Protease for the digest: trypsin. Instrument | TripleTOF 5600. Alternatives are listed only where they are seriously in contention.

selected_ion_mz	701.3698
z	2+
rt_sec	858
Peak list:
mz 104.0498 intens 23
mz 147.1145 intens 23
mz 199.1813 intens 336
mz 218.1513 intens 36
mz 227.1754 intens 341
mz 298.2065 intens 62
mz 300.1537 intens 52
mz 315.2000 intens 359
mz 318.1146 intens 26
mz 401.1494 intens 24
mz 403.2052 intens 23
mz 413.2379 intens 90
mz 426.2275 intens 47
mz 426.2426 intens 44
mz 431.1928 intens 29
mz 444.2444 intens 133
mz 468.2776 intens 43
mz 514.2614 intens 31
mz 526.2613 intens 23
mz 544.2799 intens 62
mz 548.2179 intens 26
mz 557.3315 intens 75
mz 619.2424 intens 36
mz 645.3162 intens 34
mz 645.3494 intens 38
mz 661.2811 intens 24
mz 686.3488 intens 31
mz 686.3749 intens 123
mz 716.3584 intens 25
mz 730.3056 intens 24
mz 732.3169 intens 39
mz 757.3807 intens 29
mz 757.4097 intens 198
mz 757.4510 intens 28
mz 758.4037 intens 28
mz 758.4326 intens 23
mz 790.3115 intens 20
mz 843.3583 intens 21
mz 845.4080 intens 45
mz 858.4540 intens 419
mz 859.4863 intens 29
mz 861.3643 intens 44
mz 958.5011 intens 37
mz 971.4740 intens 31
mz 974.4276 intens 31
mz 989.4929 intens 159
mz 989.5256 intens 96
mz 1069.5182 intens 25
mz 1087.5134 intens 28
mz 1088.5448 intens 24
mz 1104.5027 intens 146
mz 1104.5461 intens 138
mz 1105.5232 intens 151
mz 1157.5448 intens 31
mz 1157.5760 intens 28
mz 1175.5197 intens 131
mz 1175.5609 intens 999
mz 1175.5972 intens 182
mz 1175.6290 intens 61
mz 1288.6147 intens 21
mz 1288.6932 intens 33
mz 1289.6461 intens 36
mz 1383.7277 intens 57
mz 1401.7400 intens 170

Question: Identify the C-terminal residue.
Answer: Lysine, K.

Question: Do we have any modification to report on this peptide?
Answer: Nope.

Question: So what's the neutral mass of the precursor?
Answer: The value is 1400.725 Da, the product of (m/z − 1.00728) and 2.

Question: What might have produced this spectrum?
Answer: {"LLADMTAELEPAK": "99%"}

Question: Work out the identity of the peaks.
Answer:
147.1145  y1
218.1513  y2
315.2000  y3
444.2444  y4
557.3315  y5
686.3749  y6
757.4097  y7
858.4540  y8
989.4929  y9
1104.5027  y10
1175.5609  y11
227.1754  b2
413.2379  b4
544.2799  b5
645.3162  b6
716.3584  b7
845.4080  b8
958.5011  b9
1087.5134  b10
426.2275  y4-H2O
971.4740  y9-H2O
1157.5448  y11-H2O
526.2613  b5-H2O
1069.5182  b10-H2O
199.1813  a2
300.1537  LAD internal
318.1146  ADM internal
431.1928  LADM internal